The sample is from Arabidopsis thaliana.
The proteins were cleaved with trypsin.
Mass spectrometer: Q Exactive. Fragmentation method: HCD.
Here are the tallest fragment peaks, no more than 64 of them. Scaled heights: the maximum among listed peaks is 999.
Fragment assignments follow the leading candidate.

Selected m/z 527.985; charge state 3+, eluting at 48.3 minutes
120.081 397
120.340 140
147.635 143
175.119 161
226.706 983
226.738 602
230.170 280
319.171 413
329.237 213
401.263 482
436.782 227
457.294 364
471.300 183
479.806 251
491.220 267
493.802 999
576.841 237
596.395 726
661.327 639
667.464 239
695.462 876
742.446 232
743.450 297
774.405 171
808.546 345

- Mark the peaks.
  y1 +R (175.119), y3 +GS (319.171), y5 +GD (491.220), y7 +GL (661.327), y8 +L (774.405), b1 +[+229.1629]-V (329.237), b4 +GPL (596.395), b5 +V (695.462), b6 +L (808.546), a5 (667.464), whole tag (230.170)

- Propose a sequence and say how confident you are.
  [+229.1629]-VGPLVLLGLGDGSR (confident, 99%)

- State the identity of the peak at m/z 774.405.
  Peak at m/z 774.405, assigned y8: the last 8 residues (LGLGDGSR), charge 1+.

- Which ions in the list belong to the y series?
  y1, y3, y5, y7 and y8.

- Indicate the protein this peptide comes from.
  Uncharacterized protein F4F7.24 (F4F7.24, Q9FRI6), residues 161 to 174 (other genes whose proteins hold it: 2).

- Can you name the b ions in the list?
  b1, b4, b5 and b6.